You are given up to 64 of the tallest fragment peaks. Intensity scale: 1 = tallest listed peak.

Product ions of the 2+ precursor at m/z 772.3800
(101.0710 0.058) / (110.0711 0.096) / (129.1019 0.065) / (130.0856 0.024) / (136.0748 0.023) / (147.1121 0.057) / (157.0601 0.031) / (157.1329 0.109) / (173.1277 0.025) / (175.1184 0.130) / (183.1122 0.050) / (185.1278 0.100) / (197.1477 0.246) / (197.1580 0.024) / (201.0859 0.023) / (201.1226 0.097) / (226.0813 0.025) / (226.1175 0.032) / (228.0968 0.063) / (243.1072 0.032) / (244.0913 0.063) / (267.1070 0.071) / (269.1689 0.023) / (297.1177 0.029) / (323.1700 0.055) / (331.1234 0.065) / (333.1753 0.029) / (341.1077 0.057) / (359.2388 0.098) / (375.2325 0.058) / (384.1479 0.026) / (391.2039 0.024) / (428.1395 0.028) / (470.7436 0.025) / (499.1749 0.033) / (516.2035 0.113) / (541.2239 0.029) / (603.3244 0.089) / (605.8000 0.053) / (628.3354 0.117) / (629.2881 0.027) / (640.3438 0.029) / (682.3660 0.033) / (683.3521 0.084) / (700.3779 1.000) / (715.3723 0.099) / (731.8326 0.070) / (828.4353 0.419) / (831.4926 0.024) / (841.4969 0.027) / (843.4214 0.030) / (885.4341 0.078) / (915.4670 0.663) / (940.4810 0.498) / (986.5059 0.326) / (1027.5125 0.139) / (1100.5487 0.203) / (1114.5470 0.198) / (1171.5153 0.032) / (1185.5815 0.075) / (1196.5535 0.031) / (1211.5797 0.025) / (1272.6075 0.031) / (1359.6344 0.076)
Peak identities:
y_1	175.12
y_3	375.23
y_5	603.32
y_6	700.38
y_8	828.44
y_9	915.47
y_10	986.51
y_11	1100.55
b_2	201.12
b_6	629.29
y_6-H2O	682.37
y_6-NH3	683.35
y_12-NH3	1211.58
y_12-H2O++	605.80
b_2-H2O	183.11
b_5-NH3	541.22
a_2	173.13
internal GAP	226.12
internal QN	243.11
internal DQ	244.09
internal GAPP	323.17
internal SDQ	331.12
Q immonium	101.07
Peptide: ISDQNASGAPPMTVR
Chance of being right: 99%
Not ruled out: none
PTMs: none
Monoisotopic mass: 1542.7460 Da
Error: -0.4 ppm
Explained intensity: 55%
Backbone bonds with an ion: 9 of 14
Neutral mass: 1542.745 Da
Order not fixed by the main ion series: I1-S2, D3-Q4, G8-A9, P11-M12, T13-V14

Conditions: Sampled organism(s): Homo sapiens. Sample conditions: strain: HEK293; material: cells; extract: total proteome; method: SILAC labelling; fraction: 09. Digestion enzyme: trypsin. MS2 fragmentation method: HCD.